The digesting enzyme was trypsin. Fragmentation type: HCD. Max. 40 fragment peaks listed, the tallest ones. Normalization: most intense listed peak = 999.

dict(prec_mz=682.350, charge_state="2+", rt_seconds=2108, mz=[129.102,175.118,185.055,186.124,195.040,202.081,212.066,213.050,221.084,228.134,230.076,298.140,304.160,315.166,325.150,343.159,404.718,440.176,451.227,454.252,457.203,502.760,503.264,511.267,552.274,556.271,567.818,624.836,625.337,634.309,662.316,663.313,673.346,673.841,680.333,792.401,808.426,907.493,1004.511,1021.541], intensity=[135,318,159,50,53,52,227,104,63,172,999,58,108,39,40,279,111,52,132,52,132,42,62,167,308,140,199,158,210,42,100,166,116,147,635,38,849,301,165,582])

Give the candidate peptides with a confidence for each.
DNINVKQTFER
ID confidence: high
Other contenders: -

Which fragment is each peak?
y1 (175.12), a2 (202.08), b2-H2O (212.07), b2-NH3 (213.05), internal NI (228.13), b2 (230.08), y2 (304.16), a3 (315.17), b3-H2O (325.15), b3 (343.16), y6²⁺ (404.72), b4-NH3 (440.18), y3 (451.23), y7²⁺ (454.25), b4 (457.20), y8-NH3²⁺ (502.76), y4 (552.27), b5 (556.27), y9²⁺ (567.82), y10²⁺ (624.84), y10²⁺+i (625.34), y5-H2O (662.32), y5-NH3 (663.31), precursor-H2O²⁺ (673.35), precursor-NH3²⁺ (673.84), y5 (680.33), y6 (808.43), y7 (907.49), y8-NH3 (1004.51), y8 (1021.54)

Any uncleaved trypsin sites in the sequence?
1 found, after K6.